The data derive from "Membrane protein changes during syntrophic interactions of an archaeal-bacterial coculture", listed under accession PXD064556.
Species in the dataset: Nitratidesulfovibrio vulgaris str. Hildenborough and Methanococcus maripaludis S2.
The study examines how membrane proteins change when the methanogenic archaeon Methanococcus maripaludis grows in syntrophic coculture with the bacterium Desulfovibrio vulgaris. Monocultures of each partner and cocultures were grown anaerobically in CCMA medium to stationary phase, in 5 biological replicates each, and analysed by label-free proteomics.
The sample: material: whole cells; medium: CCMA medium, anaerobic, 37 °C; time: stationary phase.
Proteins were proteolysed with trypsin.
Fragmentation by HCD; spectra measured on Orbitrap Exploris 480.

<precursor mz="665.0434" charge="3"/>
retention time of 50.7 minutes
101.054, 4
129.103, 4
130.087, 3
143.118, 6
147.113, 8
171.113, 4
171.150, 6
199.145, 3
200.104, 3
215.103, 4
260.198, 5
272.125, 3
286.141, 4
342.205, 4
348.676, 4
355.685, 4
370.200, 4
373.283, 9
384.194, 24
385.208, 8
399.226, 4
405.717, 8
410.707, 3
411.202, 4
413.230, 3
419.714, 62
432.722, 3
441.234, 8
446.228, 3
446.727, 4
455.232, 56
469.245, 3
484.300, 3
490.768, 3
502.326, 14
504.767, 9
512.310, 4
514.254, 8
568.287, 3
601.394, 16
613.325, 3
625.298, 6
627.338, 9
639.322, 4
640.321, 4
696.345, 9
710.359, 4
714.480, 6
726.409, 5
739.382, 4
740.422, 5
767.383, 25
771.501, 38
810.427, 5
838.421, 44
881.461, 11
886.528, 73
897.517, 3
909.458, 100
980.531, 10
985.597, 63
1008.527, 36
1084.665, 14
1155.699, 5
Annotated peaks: 147.113 = y1; 260.198 = y2; 373.283 = y3; 502.326 = y4; 601.394 = y5; 714.480 = y6; 771.501 = y7; 886.528 = y8; 985.597 = y9; 1084.665 = y10; 1155.699 = y11; 897.517 = y18 2+; 200.104 = b2; 413.230 = b4; 696.345 = b7; 348.676 = b7 2+; 767.383 = b8; 384.194 = b8 2+; 838.421 = b9; 419.714 = b9 2+; 909.458 = b10; 455.232 = b10 2+; 1008.527 = b11; 504.767 = b11 2+; 640.321 = b14 2+; 129.103 = y1-H2O; 130.087 = y1-NH3; 484.300 = y9-H2O 2+; 410.707 = b9-H2O 2+; 411.202 = b9-NH3 2+; 446.228 = b10-H2O 2+; 810.427 = a9; 881.461 = a10; 980.531 = a11; 143.118 = int(AV-CO); 171.113 = int(AV); 171.150 = int(VV-CO); 199.145 = int(VV); 215.103 = int(VD); 272.125 = int(VDG); 286.141 = int(DGL); 342.205 = int(LVE); 385.208 = int(AVVD); 399.226 = int(GLVE)
Putative peptide: AQGRPDAAAAVVDGLVELLK [99%]
Modifications: none; Chemical formula: C87H149N25O28; Calculated monoisotopic mass: 1992.1004 Da; Precursor mass error: +4.0 ppm; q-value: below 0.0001; From protein: UDP-N-acetylglucosamine--N-acetylmuramyl-(pentapeptide) pyrophosphoryl-undecaprenol N-acetylglucosamine transferase (murG, Q728U8); Residues: 340-359; Protein's organism: Nitratidesulfovibrio vulgaris; Measured neutral mass: 1992.108 Da; Order not fixed by the main ion series: A1-Q2, G3-R4, P5-A7